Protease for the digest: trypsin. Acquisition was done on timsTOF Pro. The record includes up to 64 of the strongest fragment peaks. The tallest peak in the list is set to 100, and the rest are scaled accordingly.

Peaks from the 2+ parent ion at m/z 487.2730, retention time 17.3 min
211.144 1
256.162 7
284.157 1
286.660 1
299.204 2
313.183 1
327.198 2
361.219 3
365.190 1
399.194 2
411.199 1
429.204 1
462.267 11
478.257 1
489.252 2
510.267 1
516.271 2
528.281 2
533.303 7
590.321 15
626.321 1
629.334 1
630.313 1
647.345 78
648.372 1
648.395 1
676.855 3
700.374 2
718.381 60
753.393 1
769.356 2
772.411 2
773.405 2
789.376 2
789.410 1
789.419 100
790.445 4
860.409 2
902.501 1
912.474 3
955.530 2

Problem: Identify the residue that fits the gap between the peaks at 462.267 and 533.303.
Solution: Spacing 71.036 -> alanine (A), residue mass 71.037.

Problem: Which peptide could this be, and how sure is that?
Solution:
* AIAAGGATVSR (secure)

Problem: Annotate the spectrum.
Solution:
ion	m/z
y3	361.219
y4	462.267
y5	533.303
y6	590.321
y7	647.345
y8	718.381
y9	789.419
y10	902.501
b3	256.162
b4	327.198
y5-NH3	516.271
y6-H2O++	286.660
y7-H2O	629.334
y7-NH3	630.313
y8-H2O	700.374
a4	299.204
int IAAG	313.183

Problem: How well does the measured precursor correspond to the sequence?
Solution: The computed m/z is 487.2749; the error is therefore -3.9 ppm.

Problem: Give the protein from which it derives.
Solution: Nicotinate-nucleotide--dimethylbenzimidazole phosphoribosyltransferase (CCNA_01367, A0A0H3C745), residues 79 to 89.